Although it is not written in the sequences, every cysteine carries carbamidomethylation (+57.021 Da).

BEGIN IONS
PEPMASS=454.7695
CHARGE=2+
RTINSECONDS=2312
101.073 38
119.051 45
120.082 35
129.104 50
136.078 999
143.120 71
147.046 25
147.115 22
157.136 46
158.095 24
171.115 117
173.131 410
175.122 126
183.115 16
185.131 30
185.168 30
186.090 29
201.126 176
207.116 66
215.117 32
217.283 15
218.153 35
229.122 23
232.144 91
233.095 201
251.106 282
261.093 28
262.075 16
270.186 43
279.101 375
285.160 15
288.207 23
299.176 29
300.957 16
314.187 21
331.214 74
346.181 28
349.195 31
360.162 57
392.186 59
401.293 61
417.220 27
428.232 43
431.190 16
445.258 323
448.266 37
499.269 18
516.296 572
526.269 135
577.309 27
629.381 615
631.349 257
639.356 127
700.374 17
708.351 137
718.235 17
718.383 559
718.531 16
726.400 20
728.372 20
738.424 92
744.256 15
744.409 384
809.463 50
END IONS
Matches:
1. VAVLSTYR - 98%
Elemental formula: C41H69N11O12
Precursor mass error: +12.9 ppm
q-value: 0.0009
Source protein: GNAT family N-acetyltransferase (RAK27_07520, A0AAW9JPX6)
Location: 74-81
Protein's organism: Carnobacterium maltaromaticum
Observed mass: 907.524 Da
Stretches of unproven order: S5-Y7
Identified fragments: 136.08 imm. Y; 143.12 a2; 158.10 y1-NH3; 171.12 b2; 175.12 y1; 270.19 b3; 526.27 y4; 639.36 y5; 738.42 y6; 809.46 y7
Likely also present: TVMEVMAK (2+), giving 147.12 y1; 201.13 b2; 218.15 y2; 349.20 y3; 448.27 y4; 577.31 y5; 708.35 y6

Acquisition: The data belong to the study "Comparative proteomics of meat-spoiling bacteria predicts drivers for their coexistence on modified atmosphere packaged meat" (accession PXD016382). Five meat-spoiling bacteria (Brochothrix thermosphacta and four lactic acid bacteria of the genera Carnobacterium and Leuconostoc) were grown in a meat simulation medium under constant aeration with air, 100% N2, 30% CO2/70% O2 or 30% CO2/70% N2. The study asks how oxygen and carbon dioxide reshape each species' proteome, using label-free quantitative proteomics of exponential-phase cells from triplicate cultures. Enzyme used for proteolysis: trypsin. Recorded with HCD fragmentation (instrument: Q Exactive HF-X).